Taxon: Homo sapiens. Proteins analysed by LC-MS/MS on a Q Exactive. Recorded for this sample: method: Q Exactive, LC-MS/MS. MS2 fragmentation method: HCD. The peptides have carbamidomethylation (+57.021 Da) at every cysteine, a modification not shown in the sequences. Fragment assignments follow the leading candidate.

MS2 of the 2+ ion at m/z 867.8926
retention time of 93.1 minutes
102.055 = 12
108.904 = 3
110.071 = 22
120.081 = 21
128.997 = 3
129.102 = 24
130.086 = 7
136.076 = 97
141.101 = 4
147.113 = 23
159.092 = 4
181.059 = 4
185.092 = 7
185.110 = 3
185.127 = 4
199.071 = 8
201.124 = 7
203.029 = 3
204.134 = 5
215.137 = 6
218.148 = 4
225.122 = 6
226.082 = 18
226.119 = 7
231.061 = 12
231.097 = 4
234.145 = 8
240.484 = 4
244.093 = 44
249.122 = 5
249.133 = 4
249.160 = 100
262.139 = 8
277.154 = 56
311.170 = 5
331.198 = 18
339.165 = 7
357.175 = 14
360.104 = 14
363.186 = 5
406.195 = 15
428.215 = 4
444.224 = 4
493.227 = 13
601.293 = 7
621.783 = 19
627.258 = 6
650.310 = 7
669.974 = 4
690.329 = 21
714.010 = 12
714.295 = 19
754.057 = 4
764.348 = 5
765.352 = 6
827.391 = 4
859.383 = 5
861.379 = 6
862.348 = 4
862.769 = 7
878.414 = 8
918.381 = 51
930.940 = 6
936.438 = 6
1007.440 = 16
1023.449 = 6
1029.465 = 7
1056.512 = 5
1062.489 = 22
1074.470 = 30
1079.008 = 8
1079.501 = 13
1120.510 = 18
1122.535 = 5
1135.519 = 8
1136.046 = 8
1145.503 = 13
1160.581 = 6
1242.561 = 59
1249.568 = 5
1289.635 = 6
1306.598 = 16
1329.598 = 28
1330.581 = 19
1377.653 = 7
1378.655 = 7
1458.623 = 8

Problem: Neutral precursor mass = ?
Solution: Applying (m/z − 1.00728) × 2 yields 1733.771 Da.

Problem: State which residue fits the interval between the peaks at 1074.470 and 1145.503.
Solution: Subtraction gives 71.033, which matches the residue mass of alanine (A) (71.037).

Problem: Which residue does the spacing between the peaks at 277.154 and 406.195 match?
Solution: The residue mass of glutamate (E) is 129.043, which matches the gap of 129.041.

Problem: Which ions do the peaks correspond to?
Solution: imm. E = 102.055, imm. F = 120.081, y1-H2O = 129.102, y1-NH3 = 130.086, imm. Y = 136.076, y1 = 147.113, internal SP = 185.092, internal PAG = 226.119, internal DD = 231.061, a2 = 249.160, y2 = 262.139, b2 = 277.154, b3 = 406.195, b4 = 493.227, y12²⁺ = 621.783, y5 = 627.258, y6 = 714.295, p-NH3²⁺ = 859.383, y8 = 918.381, y10 = 1074.470, y11 = 1145.503, y12 = 1242.561, y13 = 1329.598, y14 = 1458.623

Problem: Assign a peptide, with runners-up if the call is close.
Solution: YLESPAGVGFSYSDDK (confidence 90%)

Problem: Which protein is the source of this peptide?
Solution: Lysosomal protective protein (CTSA, P10619), residues 125 to 140.